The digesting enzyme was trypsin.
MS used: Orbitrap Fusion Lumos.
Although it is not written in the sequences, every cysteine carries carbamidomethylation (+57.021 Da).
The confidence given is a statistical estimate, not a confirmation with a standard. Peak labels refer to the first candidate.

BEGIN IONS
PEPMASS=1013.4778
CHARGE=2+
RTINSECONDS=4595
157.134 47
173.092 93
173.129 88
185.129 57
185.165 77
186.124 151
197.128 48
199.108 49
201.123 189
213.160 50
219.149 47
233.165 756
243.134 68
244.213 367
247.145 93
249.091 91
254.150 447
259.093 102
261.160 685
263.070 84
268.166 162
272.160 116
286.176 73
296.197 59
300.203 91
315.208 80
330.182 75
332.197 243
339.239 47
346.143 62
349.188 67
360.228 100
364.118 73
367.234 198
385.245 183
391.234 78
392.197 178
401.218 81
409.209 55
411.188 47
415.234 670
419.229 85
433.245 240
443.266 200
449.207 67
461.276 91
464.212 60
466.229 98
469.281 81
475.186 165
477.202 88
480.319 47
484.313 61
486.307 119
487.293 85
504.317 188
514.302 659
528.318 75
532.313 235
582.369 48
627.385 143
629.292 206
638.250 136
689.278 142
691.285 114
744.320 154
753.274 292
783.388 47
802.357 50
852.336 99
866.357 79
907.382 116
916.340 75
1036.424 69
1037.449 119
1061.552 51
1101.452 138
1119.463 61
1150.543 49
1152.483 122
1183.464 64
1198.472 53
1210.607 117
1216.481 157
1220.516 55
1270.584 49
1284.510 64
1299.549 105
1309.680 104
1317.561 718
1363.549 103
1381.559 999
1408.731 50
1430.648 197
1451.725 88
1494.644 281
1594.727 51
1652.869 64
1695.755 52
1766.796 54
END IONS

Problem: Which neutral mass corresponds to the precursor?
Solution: Multiplying (m/z − 1.00728) by 2 gives a neutral mass of 2024.941 Da.

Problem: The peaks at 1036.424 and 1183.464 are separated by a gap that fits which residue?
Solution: The interval measures 147.040 and matches methionine (M) with oxidation, residue mass 147.035.

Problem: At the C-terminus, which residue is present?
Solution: Phenylalanine (F)

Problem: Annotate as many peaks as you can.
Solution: y3 at 409.209; y4 at 466.229; y5 at 629.292; y6 at 744.320; y7 at 907.382; y8 at 1036.424; y9 at 1183.464; y10 at 1284.510; y11 at 1381.559; y11²⁺ at 691.285; y12 at 1494.644; b2 at 261.160; b3 at 332.197; b4 at 433.245; b5 at 532.313; y4-NH3 at 449.207; y9-CH4SO at 1119.463; y10-CH4SO at 1220.516; y11-CH4SO at 1317.561; y11-H2O at 1363.549; y12-CH4SO at 1430.648; b4-H2O at 415.234; b5-H2O at 514.302; b6-H2O at 627.385; a2 at 233.165; a5 at 504.317; internal LA-CO at 157.134; internal AT at 173.092; internal TV-CO at 173.129; internal LA at 185.129; internal VI-CO at 185.165; internal GK at 186.124; internal PT at 199.108; internal TV at 201.123; internal VI at 213.160; internal TM[Oxidation] at 249.091; internal ATV-H2O at 254.150; internal LAT-H2O at 268.166; internal ATV at 272.160; internal LAT at 286.176; internal PTM[Oxidation] at 346.143; internal YGK at 349.188; internal LATV at 385.245; internal DYGK at 464.212; internal PTM[Oxidation]E at 475.186; internal PTM[Oxidation]EY at 638.250; internal PTM[Oxidation]EYD at 753.274

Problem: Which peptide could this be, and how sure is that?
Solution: FLATVIPTM[Oxidation]EYDYGKDF
Est. probability: 99%

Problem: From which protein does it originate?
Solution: Autophagocytosis protein, putative (EHI_194330, C4LZU7), residues 252 to 268.

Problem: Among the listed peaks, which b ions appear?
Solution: b2, b3, b4 and b5.

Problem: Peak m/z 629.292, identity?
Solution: The ion y5 gives the peak at m/z 629.292; it corresponds to the last 5 residues (YGKDF), charge 1+.